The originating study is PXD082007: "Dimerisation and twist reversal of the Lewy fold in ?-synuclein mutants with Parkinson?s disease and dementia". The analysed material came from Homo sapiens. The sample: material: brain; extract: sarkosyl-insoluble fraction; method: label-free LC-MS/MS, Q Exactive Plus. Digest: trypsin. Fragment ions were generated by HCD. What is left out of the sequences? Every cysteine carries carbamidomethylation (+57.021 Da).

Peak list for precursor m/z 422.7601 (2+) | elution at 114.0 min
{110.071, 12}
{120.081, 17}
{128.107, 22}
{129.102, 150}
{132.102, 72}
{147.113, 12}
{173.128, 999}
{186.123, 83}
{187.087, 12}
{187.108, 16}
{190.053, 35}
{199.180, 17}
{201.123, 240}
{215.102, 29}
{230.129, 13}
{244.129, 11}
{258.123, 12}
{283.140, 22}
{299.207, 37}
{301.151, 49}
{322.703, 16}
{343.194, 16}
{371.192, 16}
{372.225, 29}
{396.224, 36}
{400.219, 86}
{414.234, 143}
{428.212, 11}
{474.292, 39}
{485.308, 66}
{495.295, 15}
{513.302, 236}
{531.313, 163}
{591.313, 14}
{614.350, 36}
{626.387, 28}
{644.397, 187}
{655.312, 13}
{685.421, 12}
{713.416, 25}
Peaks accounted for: 132.102 is y1 +L; 474.292 is y4 +KDV; 531.313 is y5 +G; 644.397 is y6 +L; 322.703 is y6++; 201.123 is b2 +SL; 614.350 is b6; 713.416 is b7 +V; 513.302 is y5-H2O; 626.387 is y6-H2O; 173.128 is a2; 685.421 is a7; 186.123 is int GK; 187.108 is int DV-CO; 215.102 is int DV; 244.129 is int KD; 299.207 is int LGK; 301.151 is int GKD; 343.194 is int KDV; 400.219 is int GKDV; 414.234 is int LGKD
Best match: SLLGKDVL
Confidence in the match: 98%
Calculated monoisotopic mass: 843.5066 Da; Matched intensity: 83%; Bonds covered: 5 of 7; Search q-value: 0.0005; Precursor neutral mass: 843.506 Da; Termini: one end was not made by the enzyme; Residues whose order the peaks leave open: S1-L2, K5-D6